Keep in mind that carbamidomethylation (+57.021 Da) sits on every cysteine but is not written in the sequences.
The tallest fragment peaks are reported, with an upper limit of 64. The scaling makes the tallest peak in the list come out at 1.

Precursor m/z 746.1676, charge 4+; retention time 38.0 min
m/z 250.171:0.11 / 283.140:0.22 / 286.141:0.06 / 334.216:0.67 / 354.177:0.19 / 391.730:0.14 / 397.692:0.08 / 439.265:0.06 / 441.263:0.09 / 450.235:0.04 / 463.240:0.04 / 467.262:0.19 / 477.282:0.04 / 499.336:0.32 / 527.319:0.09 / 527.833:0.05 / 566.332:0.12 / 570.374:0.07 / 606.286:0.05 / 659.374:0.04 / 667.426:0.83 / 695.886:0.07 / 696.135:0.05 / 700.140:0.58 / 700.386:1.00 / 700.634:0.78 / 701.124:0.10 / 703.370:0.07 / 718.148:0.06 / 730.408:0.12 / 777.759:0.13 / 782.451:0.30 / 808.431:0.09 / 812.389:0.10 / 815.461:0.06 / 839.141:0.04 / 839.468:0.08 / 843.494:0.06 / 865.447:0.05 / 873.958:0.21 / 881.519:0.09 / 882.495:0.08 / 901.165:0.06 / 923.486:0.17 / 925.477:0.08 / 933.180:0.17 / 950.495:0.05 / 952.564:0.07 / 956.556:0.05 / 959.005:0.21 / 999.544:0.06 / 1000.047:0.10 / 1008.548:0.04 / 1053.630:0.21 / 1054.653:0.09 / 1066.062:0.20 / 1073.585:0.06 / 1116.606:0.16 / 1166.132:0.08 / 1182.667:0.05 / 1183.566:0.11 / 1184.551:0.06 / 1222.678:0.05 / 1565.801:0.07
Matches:
* LAPGQALVSFSNFTRPLMVAVDPAPVKR | 0.90
Chemical formula: C136H221N37O36S
Theoretical neutral mass: 2980.6321 Da
Precursor error: +3.1 ppm
Protein's organism: Myxococcus xanthus
Neutral mass: 2980.641 Da
Order not fixed by the main ion series: L1-A2, P3-Q5, S9-F10, S11-L17, M18-V19, P25-R28
Ions assigned: 499.336 y4; 250.171 y4(2+); 570.374 y5; 667.426 y6; 334.216 y6(2+); 782.451 y7; 391.730 y7(2+); 881.519 y8; 441.263 y8(2+); 952.564 y9; 1182.667 y11; 999.544 y18(2+); 1116.606 y20(2+); 1166.132 y21(2+); 777.759 y21(3+); 1222.678 y22(2+); 815.461 y22(3+); 839.141 y23(3+); 933.180 y26(3+); 700.140 y26(4+); 467.262 b5; 450.235 b5-NH3; 439.265 a5; 283.140 int PGQ; 286.141 int AVD; 354.177 int APGQ; 566.332 int PGQALV; 700.386 y26(4+) iso1; 700.634 y26(4+) iso2; 839.468 y23(3+) iso1; 1000.047 y18(2+) iso1

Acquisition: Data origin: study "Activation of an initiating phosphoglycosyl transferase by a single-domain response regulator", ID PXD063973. The sample is from Myxococcus xanthus DK 1622. Conditions of this sample: strain: DK1622 background; material: cells. Digestion enzyme: trypsin. Precursors were fragmented using HCD; instrument: Orbitrap Exploris 480.